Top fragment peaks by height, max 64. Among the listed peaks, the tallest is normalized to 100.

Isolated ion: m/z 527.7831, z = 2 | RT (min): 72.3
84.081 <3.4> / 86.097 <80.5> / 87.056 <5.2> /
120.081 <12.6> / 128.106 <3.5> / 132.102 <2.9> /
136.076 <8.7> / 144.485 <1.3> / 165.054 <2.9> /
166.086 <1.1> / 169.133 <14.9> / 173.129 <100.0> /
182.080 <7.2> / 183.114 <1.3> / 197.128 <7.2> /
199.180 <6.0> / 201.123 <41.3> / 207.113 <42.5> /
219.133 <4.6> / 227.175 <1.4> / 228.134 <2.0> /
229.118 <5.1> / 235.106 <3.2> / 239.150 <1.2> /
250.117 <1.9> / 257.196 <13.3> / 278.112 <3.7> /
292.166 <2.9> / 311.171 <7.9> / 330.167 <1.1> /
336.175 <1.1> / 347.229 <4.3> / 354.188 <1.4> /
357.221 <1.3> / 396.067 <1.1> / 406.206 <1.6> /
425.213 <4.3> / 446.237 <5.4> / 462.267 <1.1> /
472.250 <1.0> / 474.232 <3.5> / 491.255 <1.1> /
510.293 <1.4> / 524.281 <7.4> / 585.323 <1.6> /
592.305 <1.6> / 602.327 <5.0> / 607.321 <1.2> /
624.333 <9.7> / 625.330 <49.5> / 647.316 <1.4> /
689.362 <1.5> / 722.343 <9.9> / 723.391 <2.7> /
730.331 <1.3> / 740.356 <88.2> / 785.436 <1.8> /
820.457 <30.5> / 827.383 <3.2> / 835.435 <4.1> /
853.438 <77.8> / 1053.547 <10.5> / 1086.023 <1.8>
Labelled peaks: 132.10 (y1 +L), 219.13 (y2 +S), 347.23 (y3 +K), 510.29 (y4 +Y), 624.33 (y5 +N), 723.39 (y6 +V), 820.46 (y7 +P), 235.11 (b2 +SF), 201.12 (y2-H2O), 207.11 (a2), 311.17 (internal PVN), 406.21 (internal NYK), 474.23 (internal PVNY), 602.33 (internal PVNYK), 689.36 (internal PVNYKS), 84.08 (immonium K-NH3), 86.10 (immonium L/I), 87.06 (immonium N), 120.08 (immonium F), 136.08 (immonium Y)
First choice: SFPVNYKSL (confidence 99%)
PTMs: none
Monoisotopic mass: 1053.5495 Da
Mass error: +2.0 ppm
Bonds covered: 7 of 8
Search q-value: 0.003
From protein: Ectonucleoside triphosphate diphosphohydrolase 4 (ENTPD4, Q9Y227)
Protein positions: 505-513
Measured neutral mass: 1053.552 Da
Residues the ladder does not order: S1-F2

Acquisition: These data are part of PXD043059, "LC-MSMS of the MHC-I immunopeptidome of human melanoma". Sample source (organism): Homo sapiens. Sample conditions: extract: MHC class I immunoprecipitated peptides. The peptides under study were measured in the absence of a protease digestion step. Instrument for these spectra: orbitrap.